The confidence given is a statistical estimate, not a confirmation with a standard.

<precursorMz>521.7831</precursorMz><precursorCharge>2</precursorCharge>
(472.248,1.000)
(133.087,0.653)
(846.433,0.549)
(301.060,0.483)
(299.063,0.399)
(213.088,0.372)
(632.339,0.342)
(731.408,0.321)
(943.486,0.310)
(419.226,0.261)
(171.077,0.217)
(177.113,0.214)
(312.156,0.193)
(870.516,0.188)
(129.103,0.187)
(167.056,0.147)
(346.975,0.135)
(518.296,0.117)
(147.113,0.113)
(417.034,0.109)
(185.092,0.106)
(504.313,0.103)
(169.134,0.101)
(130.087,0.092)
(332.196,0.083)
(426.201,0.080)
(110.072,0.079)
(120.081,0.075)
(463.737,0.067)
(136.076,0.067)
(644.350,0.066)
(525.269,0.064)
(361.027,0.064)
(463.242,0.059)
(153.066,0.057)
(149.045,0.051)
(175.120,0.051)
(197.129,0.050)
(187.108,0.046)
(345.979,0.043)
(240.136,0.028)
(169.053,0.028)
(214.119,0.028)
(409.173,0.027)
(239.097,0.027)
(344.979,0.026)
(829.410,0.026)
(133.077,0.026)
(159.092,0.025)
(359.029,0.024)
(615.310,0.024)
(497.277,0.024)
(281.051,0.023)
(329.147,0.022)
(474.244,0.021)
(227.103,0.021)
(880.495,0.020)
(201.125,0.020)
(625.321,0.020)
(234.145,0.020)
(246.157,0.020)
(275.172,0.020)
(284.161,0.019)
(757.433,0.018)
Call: VPDVNVSGQK
Certainty: near certain
Modifications: none; Formula: C44H75N13O16; Calculated mass: 1041.5455 Da; Explained intensity: 57%; Bonds covered: 9 of 9; Organism: Homo sapiens; Observed mass: 1041.552 Da; Residues whose order the peaks leave open: none
Assigned peaks: 472.25 is y(9)^2, 846.43 is y(8), 213.09 is internal PD, 632.34 is y(6), 731.41 is y(7), 943.49 is y(9), 419.23 is y(4), 312.16 is b(3), 129.10 is y(1)-H2O, 518.30 is y(5), 147.11 is y(1), 185.09 is internal PD-CO, 169.13 is a(2), 130.09 is y(1)-NH3, 332.20 is y(3), 426.20 is internal PDVN, 463.74 is y(9)-NH3^2, 525.27 is b(5), 463.24 is y(9)-H2O^2, 197.13 is b(2), 187.11 is internal VS, 214.12 is internal VN, 829.41 is y(8)-NH3, 615.31 is y(6)-NH3, 497.28 is a(5), 329.15 is internal DVN, 275.17 is y(2), 284.16 is a(3)

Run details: The material is from Homo sapiens. Frag. method: HCD.